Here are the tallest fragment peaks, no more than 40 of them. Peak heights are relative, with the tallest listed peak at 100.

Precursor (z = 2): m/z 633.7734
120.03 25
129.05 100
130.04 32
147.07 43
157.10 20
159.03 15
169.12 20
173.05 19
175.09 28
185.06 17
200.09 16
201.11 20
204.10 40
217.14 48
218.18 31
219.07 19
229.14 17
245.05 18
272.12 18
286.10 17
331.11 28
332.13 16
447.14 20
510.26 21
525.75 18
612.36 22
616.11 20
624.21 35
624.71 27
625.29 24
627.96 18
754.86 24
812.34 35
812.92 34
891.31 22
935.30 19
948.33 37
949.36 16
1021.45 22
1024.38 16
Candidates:
  TDDGFHFAGDGK [firm]
Formula: C55H75N15O20 | Theoretical neutral mass: 1265.5313 Da | Precursor error: +0.8 ppm | Explained intensity: 40% | Cleavages seen: 7 of 11 | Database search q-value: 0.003 | Protein's organism: Homo sapiens
Fragment ions: y1-H2O 129.05, b2 217.14, y1 147.07, y2 204.10, b9 948.33, precursor-H2O 2+ 624.71, Imm-F 120.03, b8 891.31, y5 447.14, y9 935.30, y10 2+ 525.75, b9 13C 949.36

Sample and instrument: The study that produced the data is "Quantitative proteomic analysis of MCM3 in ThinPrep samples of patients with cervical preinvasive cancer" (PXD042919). Sample from Homo sapiens. Sample conditions: material: cervical cytology cells (ThinPrep liquid-based sample); method: Orbitrap Fusion Lumos, DDA. Proteins were subjected to digestion with trypsin. Low-resolution MS/MS; allow 0.5 m/z on fragment masses.